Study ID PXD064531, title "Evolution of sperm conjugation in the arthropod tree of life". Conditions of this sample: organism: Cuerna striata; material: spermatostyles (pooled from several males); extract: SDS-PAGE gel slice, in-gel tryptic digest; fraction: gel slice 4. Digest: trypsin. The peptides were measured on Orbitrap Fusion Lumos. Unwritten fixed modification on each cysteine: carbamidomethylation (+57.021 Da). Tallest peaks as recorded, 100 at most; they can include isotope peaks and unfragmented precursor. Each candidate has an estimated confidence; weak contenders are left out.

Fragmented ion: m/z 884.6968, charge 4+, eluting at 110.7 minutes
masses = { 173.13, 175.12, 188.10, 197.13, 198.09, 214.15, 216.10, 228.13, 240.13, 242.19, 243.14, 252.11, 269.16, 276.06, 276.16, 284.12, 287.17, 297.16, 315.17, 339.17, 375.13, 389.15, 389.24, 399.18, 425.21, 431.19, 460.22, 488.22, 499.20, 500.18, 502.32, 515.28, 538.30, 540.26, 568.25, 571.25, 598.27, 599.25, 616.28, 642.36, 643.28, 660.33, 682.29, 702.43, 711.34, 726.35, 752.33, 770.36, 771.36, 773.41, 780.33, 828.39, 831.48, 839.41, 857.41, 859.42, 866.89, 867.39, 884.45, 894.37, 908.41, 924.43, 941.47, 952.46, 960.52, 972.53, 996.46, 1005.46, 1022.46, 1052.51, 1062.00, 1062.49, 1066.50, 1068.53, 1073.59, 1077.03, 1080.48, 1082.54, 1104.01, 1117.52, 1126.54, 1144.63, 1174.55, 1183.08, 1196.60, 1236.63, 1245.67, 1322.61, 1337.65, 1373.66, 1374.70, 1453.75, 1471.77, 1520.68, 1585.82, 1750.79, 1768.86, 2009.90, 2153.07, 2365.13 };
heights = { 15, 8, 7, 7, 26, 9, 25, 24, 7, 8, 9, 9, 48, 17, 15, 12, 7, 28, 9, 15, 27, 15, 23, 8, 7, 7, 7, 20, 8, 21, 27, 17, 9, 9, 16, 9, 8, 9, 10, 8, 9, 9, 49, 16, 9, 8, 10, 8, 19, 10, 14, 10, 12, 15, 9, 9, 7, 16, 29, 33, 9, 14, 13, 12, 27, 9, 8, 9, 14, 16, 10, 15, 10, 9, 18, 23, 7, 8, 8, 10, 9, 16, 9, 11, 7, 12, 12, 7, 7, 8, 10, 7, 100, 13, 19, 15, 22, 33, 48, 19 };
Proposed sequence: no reliable match
Measured neutral mass: 3534.758 Da